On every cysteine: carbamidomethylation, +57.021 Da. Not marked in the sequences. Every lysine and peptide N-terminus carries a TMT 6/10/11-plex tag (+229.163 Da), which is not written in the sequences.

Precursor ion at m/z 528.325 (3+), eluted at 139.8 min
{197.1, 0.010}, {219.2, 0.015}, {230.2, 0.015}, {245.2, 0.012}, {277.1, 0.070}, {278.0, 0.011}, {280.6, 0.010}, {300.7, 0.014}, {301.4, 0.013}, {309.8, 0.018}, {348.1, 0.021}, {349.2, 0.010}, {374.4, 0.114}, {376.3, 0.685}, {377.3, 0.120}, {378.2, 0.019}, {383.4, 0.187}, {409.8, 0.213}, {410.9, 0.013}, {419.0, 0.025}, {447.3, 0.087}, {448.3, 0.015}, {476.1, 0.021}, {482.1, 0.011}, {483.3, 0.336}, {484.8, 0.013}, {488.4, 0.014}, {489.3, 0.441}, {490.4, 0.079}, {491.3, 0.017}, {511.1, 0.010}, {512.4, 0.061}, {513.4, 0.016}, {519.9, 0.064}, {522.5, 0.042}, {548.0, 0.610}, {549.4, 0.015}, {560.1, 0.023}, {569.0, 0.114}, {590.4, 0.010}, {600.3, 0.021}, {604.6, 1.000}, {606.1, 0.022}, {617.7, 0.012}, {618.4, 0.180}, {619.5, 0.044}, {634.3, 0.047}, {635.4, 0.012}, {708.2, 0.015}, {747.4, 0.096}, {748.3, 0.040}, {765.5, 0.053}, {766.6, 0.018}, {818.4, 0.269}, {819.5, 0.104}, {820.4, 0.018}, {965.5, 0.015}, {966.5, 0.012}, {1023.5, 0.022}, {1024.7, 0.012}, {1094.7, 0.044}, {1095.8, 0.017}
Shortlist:
  VFSALAFEIK [secure, 99%]
Modified residues: only the fixed ones; Formula: C71[13C]8H125N13[15N]2O18; Calculated monoisotopic mass: 1581.9536 Da; Explained intensity: 84%; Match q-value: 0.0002; Source protein: WASH complex subunit 4 (PAPYR_618, A0ABQ8UUT7); Organism: Paratrimastix pyriformis; Observed mass: 1581.953 Da; Order not fixed by the main ion series: V1-A4
Fragment matches: 374.4 = b5++, 376.3 = y1+, 377.3 = y1+ iso1, 383.4 = y4++, 409.8 = b6++ or y5-H2O++, 419.0 = y5++, 483.3 = b7++, 489.3 = y2+, 490.4 = y2+ iso1, 522.5 = p-H2O+++, 548.0 = b8++, 604.6 = b9++, 618.4 = y3+, 619.5 = y3+ iso1, 634.3 = b4+, 635.4 = b4+ iso1, 747.4 = b5+, 748.3 = b5+ iso1, 765.5 = y4+, 766.6 = y4+ iso1, 818.4 = b6+, 819.5 = b6+ iso1, 1094.7 = b8+, 1095.8 = b8+ iso1

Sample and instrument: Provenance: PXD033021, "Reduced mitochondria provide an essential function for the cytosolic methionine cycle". Taxon: Paratrimastix pyriformis. Sample details: material: cells; tmt channels: differential centrifugation subcellular fractions (LOPIT). Digestion: trypsin. The instrument was Orbitrap Fusion, and the fragmentation method was CID. The fragment scans are low resolution (about ±0.5 m/z).